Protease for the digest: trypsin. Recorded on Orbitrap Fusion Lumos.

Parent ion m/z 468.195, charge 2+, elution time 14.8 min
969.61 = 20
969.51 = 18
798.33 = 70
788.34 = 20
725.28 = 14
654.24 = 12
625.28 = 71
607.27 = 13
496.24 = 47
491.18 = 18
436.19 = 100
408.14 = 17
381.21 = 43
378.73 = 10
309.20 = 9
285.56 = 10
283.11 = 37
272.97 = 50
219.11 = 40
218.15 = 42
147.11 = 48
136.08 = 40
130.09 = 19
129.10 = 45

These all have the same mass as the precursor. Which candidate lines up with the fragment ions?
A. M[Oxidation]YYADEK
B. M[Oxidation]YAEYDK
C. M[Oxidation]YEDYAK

Answer: C, M[Oxidation]YEDYAK. Totals of matched b and y ions: 3 for A, 3 for B and 6 for C.

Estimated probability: 99%
Interpreted peaks: 147.11 = y1; 218.15 = y2; 381.21 = y3; 496.24 = y4; 625.28 = y5; 788.34 = y6; 129.10 = y1-H2O; 130.09 = y1-NH3; 607.27 = y5-H2O; 491.18 = b4-CH4SO; 654.24 = b5-CH4SO; 725.28 = b6-CH4SO; 283.11 = a2; 436.19 = precursor-CH4SO++; 408.14 = int(YED); 136.08 = immonium Y